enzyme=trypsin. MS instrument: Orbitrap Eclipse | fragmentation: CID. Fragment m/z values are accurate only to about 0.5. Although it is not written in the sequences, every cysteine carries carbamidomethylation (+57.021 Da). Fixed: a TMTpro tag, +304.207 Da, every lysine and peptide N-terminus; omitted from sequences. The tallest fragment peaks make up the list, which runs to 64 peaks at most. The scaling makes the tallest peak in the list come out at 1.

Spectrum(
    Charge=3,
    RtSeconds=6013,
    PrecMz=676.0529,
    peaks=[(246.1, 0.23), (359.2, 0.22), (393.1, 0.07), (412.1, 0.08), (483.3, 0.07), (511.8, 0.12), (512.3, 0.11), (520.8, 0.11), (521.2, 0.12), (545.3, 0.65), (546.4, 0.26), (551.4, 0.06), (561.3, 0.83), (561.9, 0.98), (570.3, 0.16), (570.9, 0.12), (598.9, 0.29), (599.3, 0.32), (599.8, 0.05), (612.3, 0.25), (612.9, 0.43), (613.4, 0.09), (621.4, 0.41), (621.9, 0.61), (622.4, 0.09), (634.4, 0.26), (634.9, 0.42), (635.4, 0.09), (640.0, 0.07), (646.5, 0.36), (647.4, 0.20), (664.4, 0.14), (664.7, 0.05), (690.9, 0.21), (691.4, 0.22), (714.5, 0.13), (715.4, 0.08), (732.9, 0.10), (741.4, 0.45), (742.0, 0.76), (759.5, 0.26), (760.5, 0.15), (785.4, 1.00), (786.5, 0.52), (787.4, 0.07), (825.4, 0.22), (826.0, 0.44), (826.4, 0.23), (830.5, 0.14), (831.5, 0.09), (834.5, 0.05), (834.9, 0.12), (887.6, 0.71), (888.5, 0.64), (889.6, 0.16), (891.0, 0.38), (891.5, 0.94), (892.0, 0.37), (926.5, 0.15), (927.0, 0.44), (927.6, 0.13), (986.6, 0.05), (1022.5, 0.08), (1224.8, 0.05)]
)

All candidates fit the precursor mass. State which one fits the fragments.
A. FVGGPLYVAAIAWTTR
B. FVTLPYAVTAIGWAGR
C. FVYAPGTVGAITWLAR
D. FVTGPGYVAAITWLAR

C, FVYAPGTVGAITWLAR. A count of matched b and y ions gives 3 for A, 3 for B, 12 for C and 7 for D.

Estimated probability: 0.99
Ion assignments: 246.1 [y2], 359.2 [y3], 545.3 [y4], 546.4 [y4 iso1], 551.4 [b2], 561.3 [b8-H2O(2+)], 570.3 [b8(2+)], 598.9 [b9(2+)], 621.4 [y12(2+)], 634.4 [b10(2+)], 646.5 [y5], 647.4 [y5 iso1], 691.4 [b11(2+)], 714.5 [b3], 715.4 [b3 iso1], 741.4 [b12(2+)], 759.5 [y6], 760.5 [y6 iso1], 785.4 [b4], 786.5 [b4 iso1], 825.4 [b13-H2O(2+)], 830.5 [y7], 831.5 [y7 iso1], 834.9 [b13(2+)], 887.6 [y8], 891.0 [b14(2+)], 927.0 [b15(2+)], 986.6 [y9], 1022.5 [b7-H2O], 1224.8 [y12-NH3]